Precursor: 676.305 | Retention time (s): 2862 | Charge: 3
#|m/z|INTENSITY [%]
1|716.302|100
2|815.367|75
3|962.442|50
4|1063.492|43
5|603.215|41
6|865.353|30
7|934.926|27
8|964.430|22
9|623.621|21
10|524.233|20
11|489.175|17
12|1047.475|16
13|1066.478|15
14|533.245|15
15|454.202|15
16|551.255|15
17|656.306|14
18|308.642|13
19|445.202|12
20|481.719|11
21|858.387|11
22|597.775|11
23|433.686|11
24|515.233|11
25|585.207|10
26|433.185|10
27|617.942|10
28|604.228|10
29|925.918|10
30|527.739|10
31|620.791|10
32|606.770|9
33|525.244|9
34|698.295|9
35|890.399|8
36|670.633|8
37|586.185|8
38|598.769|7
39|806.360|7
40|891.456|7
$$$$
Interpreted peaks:
- b9^2+, 433.185
- b9^2+ M+1, 433.686
- y8^2+, 481.719
- y4, 489.175
- b11-H2O^2+, 524.233
- b11^2+, 533.245
- b6, 551.255
- y5-H2O, 585.207
- y5-NH3, 586.185
- b12-H2O^2+, 597.775
- y5, 603.215
- b12^2+, 606.770
- y17^3+, 623.621
- b13^2+, 656.306
- parent-NH3^3+, 670.633
- y6-H2O, 698.295
- y6, 716.302
- y7, 815.367
- b9, 865.353
- y17-H2O^2+, 925.918
- y17^2+, 934.926
- y8, 962.442
- b10, 964.430
- b11-H2O, 1047.475
- y9, 1063.492
Best match: ASPGHTPGC(+57.02)VTFVLNDHSM - near certain, 99%
Modifications: carbamidomethylation on C9; Molecular formula: C86H131N25O28S2; Explained intensity: 79%; Cleavages seen: 9 of 18; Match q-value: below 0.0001; Protein's organism: Homo sapiens; Peptide ends: one end was not made by the enzyme

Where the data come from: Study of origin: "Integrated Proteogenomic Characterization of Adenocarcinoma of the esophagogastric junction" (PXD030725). The sample analysed here came from Homo sapiens. Digestion was done with trypsin. Tandem mass spectra were obtained on autoflex.